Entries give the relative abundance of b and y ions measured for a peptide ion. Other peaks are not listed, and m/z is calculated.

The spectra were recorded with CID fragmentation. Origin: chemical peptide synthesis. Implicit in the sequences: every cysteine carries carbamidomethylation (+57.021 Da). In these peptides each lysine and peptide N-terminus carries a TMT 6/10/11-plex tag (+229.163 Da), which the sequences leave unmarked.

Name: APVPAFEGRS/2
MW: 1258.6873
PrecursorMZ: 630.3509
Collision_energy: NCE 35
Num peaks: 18
298.145 1 y5²⁺
301.207 40 b1
319.172 22 y3
382.190 2 y7²⁺
398.260 3 b2
448.215 2 y4
497.328 28 b3
577.830 32 b9²⁺
594.381 3 b4
595.283 3 y5
665.418 11 b5
666.321 3 y6
763.373 21 y7
812.487 9 b6
862.442 2 y8
941.529 34 b7
959.495 100 y9
998.551 3 b8

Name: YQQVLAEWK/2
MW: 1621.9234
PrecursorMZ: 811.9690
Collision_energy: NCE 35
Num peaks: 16
376.276 32 y1
393.234 26 b1
521.292 31 b2
562.355 100 y2
649.351 58 b3
691.398 41 y3
748.419 68 b4
762.435 65 y4
861.503 57 b5
875.519 73 y5
932.540 40 b6
974.587 34 y6
1061.583 75 b7
1102.646 26 y7
1230.704 28 y8
1247.662 16 b8

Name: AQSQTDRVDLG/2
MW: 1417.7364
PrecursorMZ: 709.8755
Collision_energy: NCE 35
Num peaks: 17
301.207 5 b1
429.266 6 b2
495.746 1 y9²⁺
508.770 13 b7²⁺
516.298 3 b3
558.304 3 b8²⁺
559.320 25 y5
615.817 100 b9²⁺
644.357 6 b4
672.359 7 b10²⁺
674.347 2 y6
745.404 4 b5
775.394 2 y7
860.431 30 b6
903.453 1 y8
990.485 5 y9
1118.544 4 y10

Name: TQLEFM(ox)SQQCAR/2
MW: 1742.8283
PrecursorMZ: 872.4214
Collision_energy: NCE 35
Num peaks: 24
331.218 18 b1
375.172 2 y6²⁺
406.187 10 y3
459.276 34 b2
534.245 11 y4
572.361 44 b3
586.745 3 y9²⁺
643.287 5 y10²⁺
662.304 15 y5
701.403 100 b4
707.316 5 y11²⁺
749.336 34 y6
848.472 49 b5
896.371 13 y7
995.507 28 b6
1043.440 62 y8
1082.539 10 b7
1172.482 43 y9
1210.598 20 b8
1285.566 25 y10
1338.656 13 b9
1413.625 20 y11
1498.687 8 b10
1569.724 13 b11

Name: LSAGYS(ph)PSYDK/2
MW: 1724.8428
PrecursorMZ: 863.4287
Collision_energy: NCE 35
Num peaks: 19
343.254 8 b1
376.276 30 y1
430.286 4 b2
491.303 5 y2
501.323 7 b3
558.345 5 b4
654.366 7 y3
692.305 1 y10²⁺
721.408 10 b5
741.398 4 y4
838.451 100 y5
888.407 2 b6
1005.449 3 y6
1168.512 2 y7
1225.534 4 y8
1235.555 2 b9
1296.571 3 y9
1350.582 15 b10
1383.603 5 y10

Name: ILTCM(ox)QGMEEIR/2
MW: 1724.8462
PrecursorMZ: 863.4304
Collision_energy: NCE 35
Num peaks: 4
288.203 50 y2
343.254 100 b1
456.338 50 b2
1383.607 50 y11

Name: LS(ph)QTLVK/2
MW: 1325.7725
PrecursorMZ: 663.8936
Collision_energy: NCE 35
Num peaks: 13
343.254 36 b1
376.276 100 y1
475.344 40 y2
492.770 2 y6²⁺
510.253 18 b2
588.428 28 y3
638.311 5 b3
689.476 28 y4
739.359 5 b4
817.534 81 y5
852.443 4 b5
951.511 55 b6
984.533 9 y6

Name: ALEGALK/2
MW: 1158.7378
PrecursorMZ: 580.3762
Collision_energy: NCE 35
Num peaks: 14
301.207 52 b1
373.734 3 y5²⁺
376.276 65 y1
414.291 52 b2
430.276 4 y6²⁺
489.360 21 y2
543.334 89 b3
560.397 28 y3
600.355 16 b4
617.418 100 y4
671.393 28 b5
746.461 70 y5
784.477 30 b6
859.545 30 y6

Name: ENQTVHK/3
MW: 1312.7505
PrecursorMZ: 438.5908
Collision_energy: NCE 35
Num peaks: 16
188.642 1 y1²⁺
257.171 65 y2²⁺
306.705 11 y3²⁺
357.229 6 y4²⁺
359.213 6 b1
376.276 51 y1
421.258 16 y5²⁺
469.748 17 b6²⁺
473.256 6 b2
478.280 15 y6²⁺
513.335 100 y2
601.314 16 b3
612.403 11 y3
702.362 25 b4
713.451 2 y4
801.430 29 b5

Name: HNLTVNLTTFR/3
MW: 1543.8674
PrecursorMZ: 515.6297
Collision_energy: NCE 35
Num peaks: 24
175.119 1 y1
241.140 15 b2²⁺
297.682 31 b3²⁺
322.187 4 y2
348.206 39 b4²⁺
367.229 15 b1
376.208 5 y6²⁺
397.740 19 b5²⁺
423.235 18 y3
425.743 8 y7²⁺
454.761 100 b6²⁺
476.267 5 y8²⁺
481.272 14 b2
524.283 63 y4
561.827 9 b8²⁺
594.356 20 b3
612.351 1 b9²⁺
637.367 24 y5
695.404 16 b4
751.410 71 y6
794.472 11 b5
850.478 19 y7
908.515 2 b6
951.526 13 y8

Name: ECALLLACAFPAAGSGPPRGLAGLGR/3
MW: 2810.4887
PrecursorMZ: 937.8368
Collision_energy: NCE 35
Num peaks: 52
345.224 6 y3
359.213 9 b1
400.248 1 y8²⁺
402.246 6 y4
448.775 1 y9²⁺
473.283 9 y5
497.301 9 y10²⁺
519.243 21 b2
525.812 6 y11²⁺
569.328 5 y12²⁺
586.367 2 y6
590.281 29 b3
597.839 5 y13²⁺
633.357 5 y14²⁺
643.389 14 y7
668.876 5 y15²⁺
703.365 65 b4
717.402 41 y16²⁺
790.936 14 y17²⁺
799.490 2 y8
816.449 100 b5
826.455 25 y18²⁺
896.542 2 y9
906.470 56 y19²⁺
929.533 20 b6
941.989 4 y20²⁺
993.595 2 y10
998.531 82 y21²⁺
1000.570 40 b7
1050.617 2 y11
1055.073 75 y22²⁺
1085.061 8 b19²⁺
1111.615 51 y23²⁺
1113.572 4 b20²⁺
1137.649 1 y12
1147.134 38 y24²⁺
1160.600 14 b8
1170.114 6 b21²⁺
1194.670 2 y13
1205.632 12 b22²⁺
1227.149 79 y25²⁺
1231.638 25 b9
1234.143 8 b23²⁺
1265.707 1 y14
1290.685 14 b24²⁺
1319.196 40 b25²⁺
1378.706 33 b10
1433.797 7 y16
1580.866 1 y17
1617.833 2 b13
1674.854 2 b14
1761.886 1 b15

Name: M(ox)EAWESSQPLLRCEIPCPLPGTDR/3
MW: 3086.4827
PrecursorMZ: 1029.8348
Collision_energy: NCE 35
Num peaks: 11
947.487 33 y16²⁺
981.966 67 b14²⁺
1011.517 33 y17²⁺
1012.488 100 y9
1098.549 67 y19²⁺
1125.572 67 y10
1256.110 67 y21²⁺
1272.118 33 b19²⁺
1291.583 100 b9
1356.149 67 y23²⁺
1457.193 67 b23²⁺